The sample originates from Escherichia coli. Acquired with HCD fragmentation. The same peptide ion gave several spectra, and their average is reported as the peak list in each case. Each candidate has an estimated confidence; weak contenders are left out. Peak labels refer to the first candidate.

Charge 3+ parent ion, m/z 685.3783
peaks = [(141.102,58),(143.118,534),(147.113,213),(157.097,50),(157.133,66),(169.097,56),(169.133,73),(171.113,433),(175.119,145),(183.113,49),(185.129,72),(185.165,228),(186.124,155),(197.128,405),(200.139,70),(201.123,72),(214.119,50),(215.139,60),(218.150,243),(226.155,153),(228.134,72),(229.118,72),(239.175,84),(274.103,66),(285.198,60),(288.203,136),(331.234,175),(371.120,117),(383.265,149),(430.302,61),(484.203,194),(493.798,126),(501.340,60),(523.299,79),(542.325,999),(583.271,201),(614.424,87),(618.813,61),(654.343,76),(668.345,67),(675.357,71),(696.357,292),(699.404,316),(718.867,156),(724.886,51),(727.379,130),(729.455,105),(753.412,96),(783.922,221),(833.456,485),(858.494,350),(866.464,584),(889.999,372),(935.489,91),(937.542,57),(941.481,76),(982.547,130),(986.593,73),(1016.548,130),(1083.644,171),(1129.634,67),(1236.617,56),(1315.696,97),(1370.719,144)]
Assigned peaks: 542.325 is y10^2; 143.118 is a2; 171.113 is b2; 858.494 is y8; 218.150 is y2; 147.113 is y1; 331.234 is y3; 1083.644 is y10; 383.265 is b4; 1370.719 is y13; 493.798 is y9^2; 729.455 is y7; 614.424 is y6; 654.343 is b12-H2O^2; 986.593 is y9; 201.123 is y2-NH3; 200.139 is y2-H2O; 430.302 is y4; 501.340 is y5
Top candidate: AVIVIM(cam)GDDPKEDLAVLAK
Estimated probability: 0.95
Chemical formula: C91H156N22O29S
Matched intensity: 40%
Backbone bonds with an ion: 13 of 18
Protein's organism: Escherichia coli
Order taken from the database: A1-V2, I3-V4, I5-M6, G7-D9